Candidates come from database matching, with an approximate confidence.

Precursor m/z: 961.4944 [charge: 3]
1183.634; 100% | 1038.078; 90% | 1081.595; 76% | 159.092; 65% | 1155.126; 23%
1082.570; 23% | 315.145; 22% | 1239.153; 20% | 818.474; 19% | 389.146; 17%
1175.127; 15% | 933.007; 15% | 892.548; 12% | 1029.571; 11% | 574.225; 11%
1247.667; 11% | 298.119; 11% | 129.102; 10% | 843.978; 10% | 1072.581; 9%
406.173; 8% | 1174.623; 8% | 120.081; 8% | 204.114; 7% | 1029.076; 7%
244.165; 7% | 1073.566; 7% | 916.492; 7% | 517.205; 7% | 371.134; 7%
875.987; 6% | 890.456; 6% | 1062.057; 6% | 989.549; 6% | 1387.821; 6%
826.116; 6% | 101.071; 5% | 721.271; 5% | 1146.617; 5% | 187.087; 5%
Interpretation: SDWQGFSPLNDFTGPLLDNLKRHPK [99%]
Mods: none
Monoisotopic mass: 2881.4511 Da
Share of listed intensity explained: 85%
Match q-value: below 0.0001
Protein match: Phosphate acetyltransferase (Amuc_1428, B2UKX7)
Protein positions: 2-26
Peak labels:
1183.634; 100% (y21 2+) | 1038.078; 90% (y18 2+) | 1081.595; 76% (y19 2+) | 159.092; 65% (imm. W) | 1155.126; 23% (y20 2+)
1082.570; 23% (n/a) | 315.145; 22% (internal WQ) | 1239.153; 20% (y22-NH3 2+) | 818.474; 19% (y14 2+) | 389.146; 17% (b3)
1175.127; 15% (y21-NH3 2+) | 933.007; 15% (y16 2+) | 892.548; 12% (y7) | 1029.571; 11% (y18-NH3 2+) | 574.225; 11% (b5)
1247.667; 11% (y22 2+) | 298.119; 11% (n/a) | 129.102; 10% (y1-H2O) | 843.978; 10% (n/a) | 1072.581; 9% (y19-H2O 2+)
406.173; 8% (n/a) | 1174.623; 8% (y21-H2O 2+) | 120.081; 8% (imm. F) | 204.114; 7% (n/a) | 1029.076; 7% (y18-H2O 2+)
244.165; 7% (y2) | 1073.566; 7% (n/a) | 916.492; 7% (n/a) | 517.205; 7% (b4) | 371.134; 7% (b3-H2O)
875.987; 6% (y15 2+) | 890.456; 6% (n/a) | 1062.057; 6% (n/a) | 989.549; 6% (y17 2+) | 1387.821; 6% (y12)
826.116; 6% (n/a) | 101.071; 5% (imm. Q) | 721.271; 5% (n/a) | 1146.617; 5% (y20-NH3 2+) | 187.087; 5% (n/a)

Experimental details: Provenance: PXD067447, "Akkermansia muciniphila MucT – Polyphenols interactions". This one is from Akkermansia muciniphila ATCC BAA-835. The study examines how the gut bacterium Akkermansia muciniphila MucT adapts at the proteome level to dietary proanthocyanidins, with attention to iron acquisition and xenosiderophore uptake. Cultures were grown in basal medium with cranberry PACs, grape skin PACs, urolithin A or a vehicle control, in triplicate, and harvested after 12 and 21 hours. The protein sample was treated with trypsin for digestion. Instrument and fragmentation method: Orbitrap Exploris 480, HCD.